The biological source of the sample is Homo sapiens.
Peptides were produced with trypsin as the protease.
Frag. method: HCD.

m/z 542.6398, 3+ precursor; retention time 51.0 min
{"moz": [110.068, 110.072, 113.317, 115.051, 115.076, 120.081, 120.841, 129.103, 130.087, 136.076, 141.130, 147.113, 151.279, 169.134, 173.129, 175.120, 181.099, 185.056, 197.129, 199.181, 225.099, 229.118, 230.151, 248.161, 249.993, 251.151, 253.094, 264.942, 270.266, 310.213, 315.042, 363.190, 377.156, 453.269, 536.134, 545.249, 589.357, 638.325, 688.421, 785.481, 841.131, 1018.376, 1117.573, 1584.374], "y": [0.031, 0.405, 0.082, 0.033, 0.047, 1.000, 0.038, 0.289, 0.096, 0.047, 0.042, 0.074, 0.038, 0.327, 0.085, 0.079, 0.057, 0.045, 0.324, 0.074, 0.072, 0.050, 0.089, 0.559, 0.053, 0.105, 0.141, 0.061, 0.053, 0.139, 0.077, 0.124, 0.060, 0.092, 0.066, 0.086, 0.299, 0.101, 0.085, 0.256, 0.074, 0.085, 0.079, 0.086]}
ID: QNIHSLFPVLIDTK with an M+1 precursor
How sure: fairly confident
Theoretical neutral mass: 1623.8984 Da; Bond coverage: 6 of 13
Annotation:
- immonium H, 110.072
- immonium F, 120.081
- y1-H2O, 129.103
- y1-NH3, 130.087
- y1, 147.113
- PV-CO internal, 169.134
- PV internal, 197.129
- b2-H2O, 225.099
- ID internal, 229.118
- y2-H2O, 230.151
- y2, 248.161
- IH internal, 251.151
- PVL internal, 310.213
- y3, 363.190
- y5, 589.357
- y6, 688.421
- y7, 785.481